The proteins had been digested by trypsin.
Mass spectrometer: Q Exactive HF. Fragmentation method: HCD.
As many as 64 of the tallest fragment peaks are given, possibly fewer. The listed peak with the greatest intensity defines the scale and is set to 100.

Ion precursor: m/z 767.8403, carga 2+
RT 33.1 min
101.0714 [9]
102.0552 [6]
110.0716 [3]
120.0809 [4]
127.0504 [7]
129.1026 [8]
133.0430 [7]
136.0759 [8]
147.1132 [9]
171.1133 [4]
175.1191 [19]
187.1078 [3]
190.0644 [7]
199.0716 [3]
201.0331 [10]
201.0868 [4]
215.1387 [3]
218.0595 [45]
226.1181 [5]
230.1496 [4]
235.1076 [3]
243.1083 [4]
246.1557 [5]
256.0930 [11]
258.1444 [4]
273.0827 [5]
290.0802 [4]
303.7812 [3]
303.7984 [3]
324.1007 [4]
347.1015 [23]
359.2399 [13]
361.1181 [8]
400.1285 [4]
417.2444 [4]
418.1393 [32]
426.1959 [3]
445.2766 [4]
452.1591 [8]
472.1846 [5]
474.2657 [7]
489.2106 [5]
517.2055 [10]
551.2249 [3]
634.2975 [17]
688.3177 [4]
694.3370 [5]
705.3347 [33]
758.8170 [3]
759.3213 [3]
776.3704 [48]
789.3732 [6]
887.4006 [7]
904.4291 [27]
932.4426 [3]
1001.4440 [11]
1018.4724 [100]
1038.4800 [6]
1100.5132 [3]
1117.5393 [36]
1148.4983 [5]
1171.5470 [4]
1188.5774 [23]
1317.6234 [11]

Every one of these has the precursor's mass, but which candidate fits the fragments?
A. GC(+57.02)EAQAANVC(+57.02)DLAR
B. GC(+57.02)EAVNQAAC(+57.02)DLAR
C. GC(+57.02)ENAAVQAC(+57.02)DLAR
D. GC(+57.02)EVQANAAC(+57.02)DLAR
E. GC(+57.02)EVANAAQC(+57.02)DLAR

The peptide is GC(+57.02)EAVNQAAC(+57.02)DLAR (B).

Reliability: 99%
Peak annotations: Q immonium = 101.0714, E immonium = 102.0552, C(cam) immonium = 133.0430, int AV = 171.1133, y1 = 175.1191, a2 = 190.0644, int EA = 201.0868, b2 = 218.0595, int NQ = 243.1083, y2 = 246.1557, int C(+57.02)E = 290.0802, b3 = 347.1015, y3 = 359.2399, int C(+57.02)EA = 361.1181, b4-H2O = 400.1285, b4 = 418.1393, y4 = 474.2657, a5 = 489.2106, b5 = 517.2055, y5 = 634.2975, y6 = 705.3347, y7 = 776.3704, y8-NH3 = 887.4006, y8 = 904.4291, y9-NH3 = 1001.4440, y9 = 1018.4724, y10-NH3 = 1100.5132, y10 = 1117.5393, y11-NH3 = 1171.5470, y11 = 1188.5774, y12 = 1317.6234